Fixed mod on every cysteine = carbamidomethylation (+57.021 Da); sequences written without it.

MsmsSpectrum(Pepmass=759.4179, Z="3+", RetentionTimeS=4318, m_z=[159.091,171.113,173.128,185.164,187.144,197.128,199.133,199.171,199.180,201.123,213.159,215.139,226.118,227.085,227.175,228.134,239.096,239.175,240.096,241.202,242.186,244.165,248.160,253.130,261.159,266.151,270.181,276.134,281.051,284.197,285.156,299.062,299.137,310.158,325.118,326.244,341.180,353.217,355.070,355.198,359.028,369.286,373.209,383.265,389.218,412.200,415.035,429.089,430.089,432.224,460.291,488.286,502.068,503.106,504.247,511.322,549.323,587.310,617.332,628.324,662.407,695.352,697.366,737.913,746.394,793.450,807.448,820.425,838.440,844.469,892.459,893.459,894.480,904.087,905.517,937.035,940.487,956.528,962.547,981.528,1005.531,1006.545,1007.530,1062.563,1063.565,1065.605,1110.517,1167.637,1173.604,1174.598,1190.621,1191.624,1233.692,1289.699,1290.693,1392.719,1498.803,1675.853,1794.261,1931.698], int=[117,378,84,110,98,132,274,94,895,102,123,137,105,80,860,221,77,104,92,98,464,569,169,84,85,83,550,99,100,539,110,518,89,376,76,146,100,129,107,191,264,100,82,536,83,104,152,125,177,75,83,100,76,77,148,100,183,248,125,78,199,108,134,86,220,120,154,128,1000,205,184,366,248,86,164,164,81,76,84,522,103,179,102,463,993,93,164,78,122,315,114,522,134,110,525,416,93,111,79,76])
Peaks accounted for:
  171.113 b2
  248.160 y2
  284.197 b3
  341.180 int(PSVG)
  549.323 y5
  662.407 y6
  695.352 int(PSVGK(+226.08))
  746.394 y12^2
  793.450 y7
  838.440 y14^2
  940.487 y16^2
  981.528 y9
  1392.719 y11
Proposed sequence: VALIGFPSVGK(+226.08)STMLSTLTK
P(correct): 70%
Could also be: none of these, 30%
Precursor neutral mass: 2275.232 Da

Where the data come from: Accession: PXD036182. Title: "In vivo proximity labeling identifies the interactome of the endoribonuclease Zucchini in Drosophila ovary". Sample species: Drosophila melanogaster. Recorded for this sample: material: ovary; extract: streptavidin-enriched biotinylated peptides. Proteins were proteolysed with trypsin. Instrument and fragmentation method: Orbitrap Eclipse, HCD.